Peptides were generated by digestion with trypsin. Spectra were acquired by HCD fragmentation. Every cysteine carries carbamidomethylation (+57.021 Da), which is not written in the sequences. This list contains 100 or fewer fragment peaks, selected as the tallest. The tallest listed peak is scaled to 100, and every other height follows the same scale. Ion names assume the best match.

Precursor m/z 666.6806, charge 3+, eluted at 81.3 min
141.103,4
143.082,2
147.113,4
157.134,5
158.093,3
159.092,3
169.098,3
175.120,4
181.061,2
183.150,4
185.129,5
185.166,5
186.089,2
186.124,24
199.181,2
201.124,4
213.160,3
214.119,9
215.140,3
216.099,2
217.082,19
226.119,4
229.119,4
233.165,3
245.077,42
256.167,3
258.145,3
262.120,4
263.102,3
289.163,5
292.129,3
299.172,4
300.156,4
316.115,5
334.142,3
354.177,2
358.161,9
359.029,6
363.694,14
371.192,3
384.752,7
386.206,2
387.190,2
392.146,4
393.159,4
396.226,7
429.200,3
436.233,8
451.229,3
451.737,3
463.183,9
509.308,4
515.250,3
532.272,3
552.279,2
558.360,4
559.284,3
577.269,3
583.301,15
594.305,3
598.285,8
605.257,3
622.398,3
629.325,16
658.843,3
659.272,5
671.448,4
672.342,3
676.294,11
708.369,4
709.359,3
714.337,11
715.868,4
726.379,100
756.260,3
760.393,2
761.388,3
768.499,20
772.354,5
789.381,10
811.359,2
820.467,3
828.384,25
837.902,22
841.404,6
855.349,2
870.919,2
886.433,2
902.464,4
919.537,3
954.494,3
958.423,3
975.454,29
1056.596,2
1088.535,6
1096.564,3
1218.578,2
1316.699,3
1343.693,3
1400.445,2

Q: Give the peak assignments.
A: 147.11: y1, 532.27: y4, 629.33: y5, 726.38: y6, 363.69: y6^2, 841.40: y7, 954.49: y8, 1096.56: y10, 214.12: b2, 605.26: b5, 676.29: b6, 789.38: b7, 902.46: b8, 258.15: y2-H2O, 386.21: y3-H2O, 387.19: y3-NH3, 515.25: y4-NH3, 708.37: y6-H2O, 709.36: y6-NH3, 659.27: b6-NH3, 772.35: b7-NH3, 186.12: a2, 761.39: a7, 256.17: internal LAA, 300.16: internal ALD, 316.12: internal DEA, 354.18: internal PQQ, 371.19: internal AALD, 392.15: internal FDE, 429.20: internal DEAI, 451.23: internal PPQQ, 463.18: internal FDEA

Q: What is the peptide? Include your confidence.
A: NVFDEAILAALDPPQQEK
Certainty: 0.99

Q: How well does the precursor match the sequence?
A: The m/z calculates to 666.6775, so the error is +4.7 ppm.

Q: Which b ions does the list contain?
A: b2, b5, b6, b7 and b8.